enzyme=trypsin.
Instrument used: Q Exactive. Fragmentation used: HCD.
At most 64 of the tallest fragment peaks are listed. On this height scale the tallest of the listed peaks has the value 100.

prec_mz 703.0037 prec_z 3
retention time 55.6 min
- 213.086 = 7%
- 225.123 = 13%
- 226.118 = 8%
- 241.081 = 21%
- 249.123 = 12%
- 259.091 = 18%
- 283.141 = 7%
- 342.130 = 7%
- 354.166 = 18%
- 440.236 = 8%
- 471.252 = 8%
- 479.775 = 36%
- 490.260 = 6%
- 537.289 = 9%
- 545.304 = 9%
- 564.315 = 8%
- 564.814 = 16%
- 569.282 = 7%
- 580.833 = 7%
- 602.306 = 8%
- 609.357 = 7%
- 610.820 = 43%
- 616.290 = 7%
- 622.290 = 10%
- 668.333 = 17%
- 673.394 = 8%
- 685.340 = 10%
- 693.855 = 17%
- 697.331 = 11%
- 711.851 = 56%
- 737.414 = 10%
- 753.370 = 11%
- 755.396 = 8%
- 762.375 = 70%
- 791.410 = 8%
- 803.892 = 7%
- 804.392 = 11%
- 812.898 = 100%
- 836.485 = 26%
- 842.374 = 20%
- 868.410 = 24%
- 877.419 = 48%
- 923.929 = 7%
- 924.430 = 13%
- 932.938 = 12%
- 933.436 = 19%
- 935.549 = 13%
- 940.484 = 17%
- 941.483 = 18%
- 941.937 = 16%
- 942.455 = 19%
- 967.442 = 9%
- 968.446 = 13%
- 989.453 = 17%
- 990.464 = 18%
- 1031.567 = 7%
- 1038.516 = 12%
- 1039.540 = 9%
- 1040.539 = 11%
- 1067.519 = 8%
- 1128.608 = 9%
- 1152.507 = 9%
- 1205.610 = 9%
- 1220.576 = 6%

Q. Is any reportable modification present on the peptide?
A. Yes, this peptide carries cyclisation to pyroglutamate on the N-terminus.

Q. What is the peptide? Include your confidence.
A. [Gln->pyro-Glu]-QIEETTSDFDREKLQER
Reliability: very strong, 99%

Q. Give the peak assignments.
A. b2 (225.123), internal EE-18 (241.081), internal EE (259.091), b3 (354.166), y7^2 (479.775), y8^2 (537.289), y4 (545.304), y9-17^2 (602.306), y9^2 (610.820), y10^2 (668.333), y5 (673.394), parent-17^3 (697.331), y11^2 (711.851), y12-18^2 (753.370), y12^2 (762.375), y13-18^2 (803.892), y13-17^2 (804.392), y13^2 (812.898), y14-18^2 (868.410), y14^2 (877.419), y15-18^2 (932.938), y15-17^2 (933.436), y15^2 (941.937)